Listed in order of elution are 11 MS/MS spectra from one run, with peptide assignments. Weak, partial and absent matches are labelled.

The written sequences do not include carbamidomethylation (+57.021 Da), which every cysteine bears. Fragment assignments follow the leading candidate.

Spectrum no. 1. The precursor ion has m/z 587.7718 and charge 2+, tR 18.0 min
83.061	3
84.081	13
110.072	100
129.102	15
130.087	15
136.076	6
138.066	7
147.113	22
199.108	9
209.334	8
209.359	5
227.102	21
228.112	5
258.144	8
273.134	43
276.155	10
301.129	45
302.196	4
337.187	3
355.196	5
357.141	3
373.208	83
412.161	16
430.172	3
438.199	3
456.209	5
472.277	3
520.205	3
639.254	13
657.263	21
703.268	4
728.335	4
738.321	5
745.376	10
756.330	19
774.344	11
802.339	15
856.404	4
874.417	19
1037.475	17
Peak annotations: 147.113 = y1; 276.155 = y2; 373.208 = y3; 472.277 = y4; 745.376 = y7; 874.417 = y8; 1037.475 = y9; 301.129 = b2; 430.172 = b3; 703.268 = b6; 802.339 = b7; 129.102 = y1-H2O; 130.087 = y1-NH3; 258.144 = y2-H2O; 355.196 = y3-H2O; 856.404 = y8-H2O; 412.161 = b3-H2O; 273.134 = a2; 774.344 = a7; 199.108 = internal PE-CO; 227.102 = internal PE; 84.081 = immonium K-NH3; 110.072 = immonium H; 136.076 = immonium Y
Peptide call: HYEGS[+27.9949]TVPEK (60%); alternatively HYEGST[+27.9949]VPEK (30%)
Localization is not certain.
Precursor neutral mass: 1173.529 Da

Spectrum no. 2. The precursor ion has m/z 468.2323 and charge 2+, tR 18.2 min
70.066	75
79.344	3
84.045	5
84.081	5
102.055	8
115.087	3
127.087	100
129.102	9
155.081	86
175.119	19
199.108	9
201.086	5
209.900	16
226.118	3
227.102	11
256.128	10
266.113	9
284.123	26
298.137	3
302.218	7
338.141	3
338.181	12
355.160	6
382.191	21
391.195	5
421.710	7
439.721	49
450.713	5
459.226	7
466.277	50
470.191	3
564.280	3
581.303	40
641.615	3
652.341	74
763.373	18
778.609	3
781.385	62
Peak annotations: 175.119 = y1; 338.181 = y2; 466.277 = y3; 581.303 = y4; 652.341 = y5; 781.385 = y6; 391.195 = y6++; 439.721 = y7++; 155.081 = b2; 284.123 = b3; 355.160 = b4; 470.191 = b5; 564.280 = y4-NH3; 763.373 = y6-H2O; 382.191 = y6-H2O++; 266.113 = b3-H2O; 127.087 = a2; 256.128 = a3; 459.226 = parent-H2O++; 199.108 = internal PE-CO; 201.086 = internal EA; 227.102 = internal PE; 298.137 = internal PEA; 70.066 = immonium P; 84.045 = immonium E-H2O; 84.081 = immonium K-NH3; 102.055 = immonium E
Peptide call: GPEADKYR (99%)
Formula: C40H62N12O14
Mass error: -0.9 ppm
Explained intensity: 92%
Precursor neutral mass: 934.450 Da
Peptide ends: one end was not made by the enzyme

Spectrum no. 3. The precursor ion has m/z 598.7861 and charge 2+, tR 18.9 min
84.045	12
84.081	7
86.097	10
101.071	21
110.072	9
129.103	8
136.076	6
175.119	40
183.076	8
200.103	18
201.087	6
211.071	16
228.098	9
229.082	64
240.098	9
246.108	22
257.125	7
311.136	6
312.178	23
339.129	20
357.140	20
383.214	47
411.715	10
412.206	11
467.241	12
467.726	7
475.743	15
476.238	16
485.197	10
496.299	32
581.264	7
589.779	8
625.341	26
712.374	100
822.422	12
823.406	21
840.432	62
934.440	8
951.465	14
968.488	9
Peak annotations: 175.119 = y1; 312.178 = y2; 383.214 = y3; 496.299 = y4; 625.341 = y5; 712.374 = y6; 840.432 = y7; 968.488 = y8; 229.082 = b2; 357.140 = b3; 485.197 = b4; 822.422 = y7-H2O; 823.406 = y7-NH3; 411.715 = y7-H2O++; 412.206 = y7-NH3++; 951.465 = y8-NH3; 475.743 = y8-H2O++; 476.238 = y8-NH3++; 211.071 = b2-H2O; 339.129 = b3-H2O; 201.087 = a2; 589.779 = parent-H2O++; 200.103 = internal AQ; 257.125 = internal QQ; 84.045 = immonium E-H2O; 86.097 = immonium L/I; 101.071 = immonium Q; 110.072 = immonium H
Peptide call: [+27.9949]-EAQQSEIAHR (85%)
Formula: C48H77N17O19
Mass error: -0.4 ppm
Explained intensity: 86%
Precursor neutral mass: 1195.558 Da

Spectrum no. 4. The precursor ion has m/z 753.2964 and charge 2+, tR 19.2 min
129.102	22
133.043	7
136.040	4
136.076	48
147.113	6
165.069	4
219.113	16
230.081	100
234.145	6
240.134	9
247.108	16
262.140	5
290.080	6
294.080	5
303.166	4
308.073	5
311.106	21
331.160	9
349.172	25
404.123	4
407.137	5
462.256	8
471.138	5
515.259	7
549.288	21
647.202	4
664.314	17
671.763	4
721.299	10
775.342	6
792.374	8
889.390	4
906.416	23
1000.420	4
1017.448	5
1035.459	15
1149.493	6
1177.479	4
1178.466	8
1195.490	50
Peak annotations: 147.113 = y1; 262.140 = y2; 349.172 = y3; 462.256 = y4; 549.288 = y5; 664.314 = y6; 792.374 = y7; 906.416 = y8; 1035.459 = y9; 1195.490 = y10; 671.763 = y11++; 311.106 = b2; 471.138 = b3; 129.102 = y1-H2O; 331.160 = y3-H2O; 775.342 = y7-NH3; 889.390 = y8-NH3; 1017.448 = y9-H2O; 1177.479 = y10-H2O; 1178.466 = y10-NH3; 247.108 = b2-CH4SO; 407.137 = b3-CH4SO; 721.299 = parent-CH4SO++; 290.080 = internal CE; 308.073 = internal M[+15.9949]C; 404.123 = internal CEN; 133.043 = immonium C(cam); 136.076 = immonium Y
Peptide call: YM[+15.9949]CENQDSISS[+27.9949]K (45%); alternatively YM[+15.9949]CENQDSIS[+27.9949]SK (45%)
Localization is not certain.
Precursor neutral mass: 1504.578 Da

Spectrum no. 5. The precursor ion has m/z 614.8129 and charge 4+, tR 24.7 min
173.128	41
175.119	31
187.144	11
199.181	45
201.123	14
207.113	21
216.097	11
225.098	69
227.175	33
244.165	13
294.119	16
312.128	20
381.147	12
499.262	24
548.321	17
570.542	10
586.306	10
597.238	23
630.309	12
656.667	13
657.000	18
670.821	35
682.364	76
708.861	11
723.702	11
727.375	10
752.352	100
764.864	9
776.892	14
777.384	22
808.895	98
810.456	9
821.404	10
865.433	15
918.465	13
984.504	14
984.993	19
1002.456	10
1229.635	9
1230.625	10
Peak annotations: 175.119 = y1; 682.364 = y6; 810.456 = y7; 1229.635 = y10; 776.892 = y12++; 984.504 = y16++; 656.667 = y16+++; 657.000 = y16+++ iso1
Peptide call: ASQSISTNLHWYQQKPNQAPR at M+2 (80%)
Precursor neutral mass: 2455.222 Da (M+2 peak)

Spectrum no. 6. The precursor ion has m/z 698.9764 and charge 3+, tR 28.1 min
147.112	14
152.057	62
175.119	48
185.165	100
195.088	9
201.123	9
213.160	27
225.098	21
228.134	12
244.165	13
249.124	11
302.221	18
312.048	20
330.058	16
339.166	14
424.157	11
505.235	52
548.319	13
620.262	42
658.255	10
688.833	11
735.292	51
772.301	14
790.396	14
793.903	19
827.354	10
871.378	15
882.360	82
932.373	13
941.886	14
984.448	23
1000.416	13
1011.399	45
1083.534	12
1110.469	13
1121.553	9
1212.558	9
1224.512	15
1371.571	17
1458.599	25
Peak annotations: 175.119 = y1; 505.235 = y4; 620.262 = y5; 735.292 = y6; 882.360 = y7; 1011.399 = y8; 1110.469 = y9; 1224.512 = y10; 1371.571 = y11; 1458.599 = y12; 213.160 = b2; 984.448 = b9; 1083.534 = b10; 1212.558 = b11; 932.373 = y16-H2O++; 185.165 = a2; 195.088 = internal GH; 225.098 = internal HS; 228.134 = internal IN; 424.157 = internal NN[+0.9840]GH
Peptide call: VINN[+0.9840]GHSFNVEFDDSQDR at M+1 (75%); alternatively VIN[+0.9840]NGHSFNVEFDDSQDR at M+1 (15%)
Precursor neutral mass: 2093.907 Da (M+1 peak)

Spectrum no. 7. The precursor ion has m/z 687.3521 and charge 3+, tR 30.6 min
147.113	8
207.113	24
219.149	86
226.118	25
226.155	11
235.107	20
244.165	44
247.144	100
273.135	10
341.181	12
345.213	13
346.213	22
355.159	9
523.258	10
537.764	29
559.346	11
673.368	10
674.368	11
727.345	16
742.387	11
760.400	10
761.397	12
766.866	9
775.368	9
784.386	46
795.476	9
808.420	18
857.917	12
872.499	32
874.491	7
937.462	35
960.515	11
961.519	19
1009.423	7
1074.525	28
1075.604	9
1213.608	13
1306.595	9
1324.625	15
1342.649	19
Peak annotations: 147.113 = y1; 244.165 = y2; 345.213 = y3; 559.346 = y5; 795.476 = y7; 1213.608 = y11; 1342.649 = y12; 784.386 = y14++; 857.917 = y15++; 247.144 = b2; 346.213 = b3; 226.155 = y2-H2O; 727.345 = y13-NH3++; 219.149 = a2; 226.118 = internal PQ; 355.159 = internal PQE
Peptide call: VFVFPQESS[+27.9949]TDHVTLTPK (35%); alternatively VFVFPQES[+27.9949]STDHVTLTPK (35%); alternatively VFVFPQESST[+27.9949]DHVTLTPK (15%)
Localization is not certain.
Precursor neutral mass: 2059.034 Da

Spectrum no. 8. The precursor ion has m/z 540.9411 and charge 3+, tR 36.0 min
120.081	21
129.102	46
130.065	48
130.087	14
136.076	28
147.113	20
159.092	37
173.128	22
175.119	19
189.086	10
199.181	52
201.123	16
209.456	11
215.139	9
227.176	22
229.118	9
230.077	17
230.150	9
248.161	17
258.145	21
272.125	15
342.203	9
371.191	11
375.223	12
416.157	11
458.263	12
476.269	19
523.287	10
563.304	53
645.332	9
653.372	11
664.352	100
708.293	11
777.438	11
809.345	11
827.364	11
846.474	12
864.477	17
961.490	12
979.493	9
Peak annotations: 147.113 = y1; 248.161 = y2; 476.269 = y4; 563.304 = y5; 664.352 = y6; 777.438 = y7; 864.477 = y8; 979.493 = y9; 227.176 = b2; 342.203 = b3; 129.102 = y1-H2O; 130.087 = y1-NH3; 230.150 = y2-H2O; 458.263 = y4-H2O; 961.490 = y9-H2O; 827.364 = b7-NH3; 199.181 = a2; 173.128 = internal SL-CO; 189.086 = internal TS; 201.123 = internal SL; 215.139 = internal LT; 229.118 = internal LD; 230.077 = internal DN; 416.157 = internal DNW; 159.092 = immonium W
Peptide call: LLDNWDSLTST[+27.9949]VTK (55%); alternatively LLDNWDSLTSTVT[+27.9949]K (15%); alternatively LLDNWDSLTS[+27.9949]TVTK (5%)
Localization is not certain.
Precursor neutral mass: 1619.801 Da

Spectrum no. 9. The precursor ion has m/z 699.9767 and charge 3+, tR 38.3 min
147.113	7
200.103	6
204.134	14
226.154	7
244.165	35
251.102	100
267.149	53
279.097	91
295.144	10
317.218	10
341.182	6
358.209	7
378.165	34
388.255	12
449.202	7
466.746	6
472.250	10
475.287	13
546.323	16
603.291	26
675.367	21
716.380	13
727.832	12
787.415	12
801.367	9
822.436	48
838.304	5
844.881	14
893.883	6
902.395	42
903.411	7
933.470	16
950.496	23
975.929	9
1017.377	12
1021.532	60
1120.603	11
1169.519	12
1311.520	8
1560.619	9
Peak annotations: 147.113 = y1; 244.165 = y2; 358.209 = y3; 472.250 = y4; 603.291 = y5; 716.380 = y6; 787.415 = y7; 1169.519 = y11; 727.832 = y14++; 801.367 = y15++; 844.881 = y16++; 902.395 = y17++; 975.929 = y18++; 295.144 = b2; 1311.520 = b12; 226.154 = y2-H2O; 341.182 = y3-NH3; 893.883 = y17-NH3++; 267.149 = a2
Peptide call: FFDSFGDLSSADAIMNNPK with a sodium ion in place of a proton (+21.982 Da); the site is not settled (90%)
Precursor neutral mass: 2096.908 Da

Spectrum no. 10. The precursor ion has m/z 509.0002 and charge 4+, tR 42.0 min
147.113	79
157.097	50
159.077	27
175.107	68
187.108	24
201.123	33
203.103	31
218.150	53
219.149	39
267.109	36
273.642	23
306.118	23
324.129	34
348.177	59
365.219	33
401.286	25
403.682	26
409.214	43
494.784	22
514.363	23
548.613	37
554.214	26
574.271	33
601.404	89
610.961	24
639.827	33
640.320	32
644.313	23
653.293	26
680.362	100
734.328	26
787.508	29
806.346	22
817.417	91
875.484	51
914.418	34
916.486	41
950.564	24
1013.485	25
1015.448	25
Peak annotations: nothing assigned
Peptide call: unknown
Precursor neutral mass: 2031.972 Da

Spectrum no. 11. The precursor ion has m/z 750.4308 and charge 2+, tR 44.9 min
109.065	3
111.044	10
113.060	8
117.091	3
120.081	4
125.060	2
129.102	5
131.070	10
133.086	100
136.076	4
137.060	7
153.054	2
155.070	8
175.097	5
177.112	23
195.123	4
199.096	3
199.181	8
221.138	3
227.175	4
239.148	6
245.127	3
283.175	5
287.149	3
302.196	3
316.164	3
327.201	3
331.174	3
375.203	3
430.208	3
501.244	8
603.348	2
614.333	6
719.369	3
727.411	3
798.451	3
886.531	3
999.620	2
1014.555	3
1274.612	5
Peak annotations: 614.333 = y6; 727.411 = y7; 798.451 = y8; 603.348 = b6; 886.531 = b9; 129.102 = y1-H2O; 136.076 = immonium Y
Peptide call: ALLAYAVALAGNQPK (40%)
Precursor neutral mass: 1498.847 Da

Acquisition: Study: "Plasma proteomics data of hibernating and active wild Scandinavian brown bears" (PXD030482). Taxonomy: Ursus arctos arctos. EDTA plasma denatured with deoxycholate, reduced, alkylated, 50K MWCO filtration, permeate trypsin digested, StageTip desalted; nanoLC (C18, 60 min gradient) Q Exactive HF, data-dependent top-20 HCD, positive mode. Protease: trypsin. Recorded with HCD fragmentation (instrument: Q Exactive HF).